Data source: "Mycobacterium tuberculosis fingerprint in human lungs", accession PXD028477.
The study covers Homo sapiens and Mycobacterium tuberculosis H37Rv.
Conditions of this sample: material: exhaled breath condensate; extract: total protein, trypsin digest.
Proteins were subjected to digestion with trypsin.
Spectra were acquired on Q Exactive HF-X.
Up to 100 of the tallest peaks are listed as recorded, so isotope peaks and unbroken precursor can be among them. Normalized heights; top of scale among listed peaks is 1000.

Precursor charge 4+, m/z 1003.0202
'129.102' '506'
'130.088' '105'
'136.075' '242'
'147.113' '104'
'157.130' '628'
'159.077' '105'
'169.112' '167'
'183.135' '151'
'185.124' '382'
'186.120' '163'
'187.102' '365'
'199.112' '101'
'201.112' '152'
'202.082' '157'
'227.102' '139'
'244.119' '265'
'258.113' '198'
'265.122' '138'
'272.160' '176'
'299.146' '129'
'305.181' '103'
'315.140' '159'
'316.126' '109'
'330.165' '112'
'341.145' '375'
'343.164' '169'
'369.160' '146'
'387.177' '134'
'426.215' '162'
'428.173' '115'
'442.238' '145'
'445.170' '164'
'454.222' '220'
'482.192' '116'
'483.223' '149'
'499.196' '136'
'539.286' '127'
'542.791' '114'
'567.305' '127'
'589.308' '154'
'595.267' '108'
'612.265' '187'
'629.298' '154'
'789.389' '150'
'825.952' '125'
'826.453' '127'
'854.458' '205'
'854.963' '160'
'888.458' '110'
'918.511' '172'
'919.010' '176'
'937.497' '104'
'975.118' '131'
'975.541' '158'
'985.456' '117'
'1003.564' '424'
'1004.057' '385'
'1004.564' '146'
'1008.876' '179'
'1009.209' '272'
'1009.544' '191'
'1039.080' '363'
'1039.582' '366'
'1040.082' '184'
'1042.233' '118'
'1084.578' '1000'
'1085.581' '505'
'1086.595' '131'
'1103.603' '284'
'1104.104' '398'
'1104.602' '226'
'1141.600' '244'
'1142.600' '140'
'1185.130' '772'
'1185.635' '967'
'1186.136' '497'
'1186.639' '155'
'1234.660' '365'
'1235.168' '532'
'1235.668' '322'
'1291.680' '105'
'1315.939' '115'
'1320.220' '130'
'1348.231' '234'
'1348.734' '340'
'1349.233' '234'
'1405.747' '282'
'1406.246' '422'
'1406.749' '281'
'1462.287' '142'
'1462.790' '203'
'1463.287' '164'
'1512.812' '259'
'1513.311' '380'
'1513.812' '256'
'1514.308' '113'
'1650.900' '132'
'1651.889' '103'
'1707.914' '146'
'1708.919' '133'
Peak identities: y1-H2O 129.102, y1-NH3 130.088, imm Y 136.075, y1 147.113, internal-GT 159.077, internal-SN 202.082, b3 272.160, y3 305.181, internal-SNN 316.126, internal-TLD 330.165, y4 442.238, internal-SNNE 445.170, b5-NH3 483.223, y10++ 542.791, y5 589.308, b6-NH3 612.265, y7 789.389, y15++ 854.458, y15++ isotope 854.963, y8 888.458, y16++ 918.511, y16++ isotope 919.010, y26+++ 937.497, b10 985.456, y28+++ 1008.876, y28+++ isotope 1009.209, y28+++ 2nd isotope 1009.544, y19++ 1039.080, y19++ isotope 1039.582, y19++ 2nd isotope 1040.082, y10 1084.578, y10 isotope 1085.581, y20++ 1103.603, y20++ isotope 1104.104, y20++ 2nd isotope 1104.602, y21++ 1185.130, y21++ isotope 1185.635, y21++ 2nd isotope 1186.136, y21++ 3rd isotope 1186.639, y22++ 1234.660, y22++ isotope 1235.168, y22++ 2nd isotope 1235.668, y25++ 1348.231, y25++ isotope 1348.734, y25++ 2nd isotope 1349.233, y26++ 1405.747, y26++ isotope 1406.246, y26++ 2nd isotope 1406.749, y27++ 1462.287, y27++ isotope 1462.790, y27++ 2nd isotope 1463.287, y28++ 1512.812, y28++ isotope 1513.311, y28++ 2nd isotope 1513.812, y28++ 3rd isotope 1514.308, y15 1707.914, y15 isotope 1708.919
First choice: AISNNEADAVTLDGGLVYEAGLKPNNLK(+57.02)PVVAEFHGTK (35%); else AISNNEADAVTLDGGLVYEAGLK(+57.02)PNNLKPVVAEFHGTK (35%); else another sequence or form (30%)
Too few site-determining ions to place the modification firmly.
Observed mass: 4008.052 Da